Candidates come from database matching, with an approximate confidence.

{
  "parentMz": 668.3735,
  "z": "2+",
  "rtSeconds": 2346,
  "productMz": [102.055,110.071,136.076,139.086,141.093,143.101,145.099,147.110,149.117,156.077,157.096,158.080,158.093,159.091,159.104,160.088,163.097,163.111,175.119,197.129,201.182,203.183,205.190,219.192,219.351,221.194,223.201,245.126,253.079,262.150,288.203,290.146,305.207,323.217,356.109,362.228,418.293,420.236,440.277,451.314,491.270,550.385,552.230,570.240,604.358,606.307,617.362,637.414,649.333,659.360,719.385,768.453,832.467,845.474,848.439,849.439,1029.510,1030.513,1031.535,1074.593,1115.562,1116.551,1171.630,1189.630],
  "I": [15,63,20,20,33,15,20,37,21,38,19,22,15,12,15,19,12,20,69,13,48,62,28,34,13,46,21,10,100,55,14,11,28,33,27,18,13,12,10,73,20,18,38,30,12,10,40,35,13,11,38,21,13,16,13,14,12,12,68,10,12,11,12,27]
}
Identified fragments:
  175.119 y1
  262.150 y2
  617.362 y5
  845.474 y7
  362.228 b1
  491.270 b2
  604.358 b3
  719.385 b4
  832.467 b5
  1074.593 b7
  158.093 y1-NH3
  245.126 y2-NH3
  659.360 precursor-H2O^2
  102.055 imm(E)
Plausible peptides:
- [iTRAQ8plex]-GEIDILESR | 99%
Modifications: an iTRAQ 8-plex tag on the N-terminus
Chemical formula: C50[13C]7H98N15[15N]O20
Calculated mass: 1334.7348 Da
Precursor mass error: -1.8 ppm
Matched intensity: 21%
Bonds covered: 7 of 8
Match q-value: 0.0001
Observed mass: 1334.732 Da
Peptide ends: one end was not made by the enzyme

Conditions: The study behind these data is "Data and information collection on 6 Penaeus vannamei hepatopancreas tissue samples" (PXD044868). The specimen is from Penaeus vannamei. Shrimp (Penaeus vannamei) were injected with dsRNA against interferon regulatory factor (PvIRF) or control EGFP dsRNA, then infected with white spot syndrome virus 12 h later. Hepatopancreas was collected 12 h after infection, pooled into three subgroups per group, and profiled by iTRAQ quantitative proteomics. Sample details: material: hepatopancreas; treatment: white spot syndrome virus infection; time: 12 h post infection. Digestion enzyme: trypsin. Instrument | Q Exactive HF.